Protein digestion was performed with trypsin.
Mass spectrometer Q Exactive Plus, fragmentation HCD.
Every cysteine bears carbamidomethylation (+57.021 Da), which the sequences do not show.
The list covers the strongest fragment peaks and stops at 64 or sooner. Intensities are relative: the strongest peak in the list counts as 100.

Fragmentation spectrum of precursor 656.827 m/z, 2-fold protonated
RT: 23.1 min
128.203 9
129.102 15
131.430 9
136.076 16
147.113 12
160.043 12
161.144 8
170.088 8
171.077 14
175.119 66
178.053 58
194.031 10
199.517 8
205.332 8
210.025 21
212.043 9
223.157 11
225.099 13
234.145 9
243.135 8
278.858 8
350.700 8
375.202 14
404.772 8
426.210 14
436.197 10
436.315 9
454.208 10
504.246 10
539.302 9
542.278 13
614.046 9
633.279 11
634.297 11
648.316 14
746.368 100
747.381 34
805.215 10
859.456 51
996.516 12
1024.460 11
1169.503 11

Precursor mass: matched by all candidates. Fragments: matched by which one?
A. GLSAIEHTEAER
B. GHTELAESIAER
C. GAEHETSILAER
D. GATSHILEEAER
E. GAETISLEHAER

Answer: D
Counting the matched b and y ions gives 4 for A, 2 for B, 2 for C, 9 for D and 2 for E.

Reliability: 99%
What each peak is: 175.12 y1 | 225.10 internal-SH | 243.14 internal-LE | 375.20 y3 | 426.21 a5 | 436.20 b5-H2O | 454.21 b5 | 504.25 y4 | 542.28 y9++ | 633.28 y5 | 648.32 prec-NH3++ | 746.37 y6 | 859.46 y7 | 996.52 y8